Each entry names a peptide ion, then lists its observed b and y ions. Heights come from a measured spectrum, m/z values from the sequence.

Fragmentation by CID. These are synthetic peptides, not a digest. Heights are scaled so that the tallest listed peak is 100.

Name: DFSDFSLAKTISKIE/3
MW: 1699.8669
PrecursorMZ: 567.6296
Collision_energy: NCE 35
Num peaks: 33
195.123 1 y3++
238.639 1 y4++
261.145 5 y2
263.103 100 b2
295.181 2 y5++
345.705 4 y6++
350.135 13 b3
389.239 5 y3
409.753 11 y7++
445.271 11 y8++
465.162 8 b4
476.271 80 y4
501.813 12 y9++
545.329 41 y10++
589.356 17 y5
612.230 6 b5
613.309 20 b11++
618.864 32 y11++
656.825 2 b12++
676.377 50 y12++
690.403 29 y6
699.262 4 b6
777.414 8 b14++
793.427 3 y14++
812.346 3 b7
818.498 1 y7
883.383 8 b8
889.535 1 y8
1002.619 1 y9
1011.478 2 b9
1089.651 1 y10
1112.526 5 b10
1225.610 1 b11

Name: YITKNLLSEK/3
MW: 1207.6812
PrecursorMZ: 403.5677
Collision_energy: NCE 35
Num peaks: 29
138.581 1 y2++
147.113 1 y1
182.097 1 y3++
238.639 1 y4++
253.652 1 b4++
276.155 1 y2
277.155 10 b2
295.181 1 y5++
310.674 1 b5++
352.203 1 y6++
363.187 16 y3
367.216 3 b6++
378.202 1 b3
416.250 2 y7++
423.758 2 b7++
466.774 100 y8++
467.274 100 b8++
476.271 7 y4
506.297 1 b4
523.316 7 y9++
531.795 1 b9++
589.356 1 y5
620.340 1 b5
703.398 2 y6
733.424 4 b6
831.493 1 y7
846.508 1 b7
932.541 1 y8
933.540 1 b8

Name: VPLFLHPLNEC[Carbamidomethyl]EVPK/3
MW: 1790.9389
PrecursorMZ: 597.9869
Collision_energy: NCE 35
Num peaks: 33
197.128 4 b2
244.166 7 y2
310.213 3 b3
343.234 3 y3
354.216 1 b6++
381.179 1 y6++
402.742 2 b7++
457.281 2 b4
459.284 5 b8++
472.277 1 y4
516.305 3 b9++
543.268 38 y9++
570.365 8 b5
580.827 6 b10++
611.798 6 y10++
632.307 5 y5
668.340 13 y11++
707.424 14 b6
725.363 11 b12++
741.874 42 y12++
761.350 4 y6
774.898 7 b13++
798.416 100 y13++
823.424 4 b14++
846.943 65 y14++
875.393 10 y7
917.561 1 b8
988.477 1 y8
1031.604 1 b9
1085.530 7 y9
1222.589 1 y10
1335.673 1 y11
1449.719 1 b12

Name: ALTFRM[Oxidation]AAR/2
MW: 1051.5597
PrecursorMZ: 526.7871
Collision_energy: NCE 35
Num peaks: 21
175.119 52 y1
185.128 13 b2
246.156 7 y2
286.176 13 b3
295.176 3 b5++
310.668 4 y5++
317.193 11 y3
384.203 7 y6++
404.213 8 b7++
433.245 3 b4
434.727 16 y7++
439.731 10 b8++
464.229 32 y4
491.269 14 y8++
589.346 26 b5
620.330 5 y5
736.381 6 b6
767.398 2 y6
807.418 14 b7
868.446 2 y7
878.455 100 b8

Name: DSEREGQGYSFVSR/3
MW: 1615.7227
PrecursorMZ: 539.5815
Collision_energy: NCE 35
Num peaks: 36
175.119 3 y1
181.113 1 y3++
203.066 4 b2
254.648 4 y4++
262.151 11 y2
298.164 7 y5++
309.130 1 b5++
332.109 1 b3
361.219 32 y3
379.695 11 y6++
401.670 27 b7++
408.206 6 y7++
430.181 13 b8++
472.235 4 y8++
488.210 12 b4
508.288 39 y4
511.712 57 b9++
555.228 17 b10++
565.267 2 y10++
595.320 100 y5
617.253 3 b5
628.763 11 b11++
643.318 8 y11++
674.274 4 b6
678.297 9 b12++
707.839 21 y12++
721.813 3 b13++
751.355 1 y13++
758.383 11 y6
802.333 15 b7
815.405 28 y7
859.354 12 b8
943.463 1 y8
1022.417 5 b9
1109.449 2 b10
1256.518 1 b11

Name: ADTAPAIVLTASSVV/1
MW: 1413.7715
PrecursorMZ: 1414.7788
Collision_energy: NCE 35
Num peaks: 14
456.209 1 b5
527.246 3 b6
563.304 1 y6
640.330 4 b7
739.398 4 b8
775.456 1 y8
852.483 3 b9
953.530 7 b10
1024.567 16 b11
1056.630 3 y11
1111.599 32 b12
1127.667 1 y12
1198.631 10 b13
1297.700 100 b14

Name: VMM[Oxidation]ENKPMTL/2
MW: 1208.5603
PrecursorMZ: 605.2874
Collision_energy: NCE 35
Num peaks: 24
231.116 16 b2
233.150 33 y2
295.173 1 y5++
352.194 1 y6++
364.190 2 y3
375.170 2 b6++
378.152 20 b3
416.715 5 y7++
461.243 70 y4
489.216 9 b8++
490.233 100 y8++
507.194 28 b4
539.740 87 b9++
555.753 62 y9++
589.338 23 y5
621.237 33 b5
703.381 35 y6
749.332 46 b6
832.423 52 y7
846.385 3 b7
977.425 58 b8
979.459 72 y8
1078.473 10 b9
1110.499 1 y9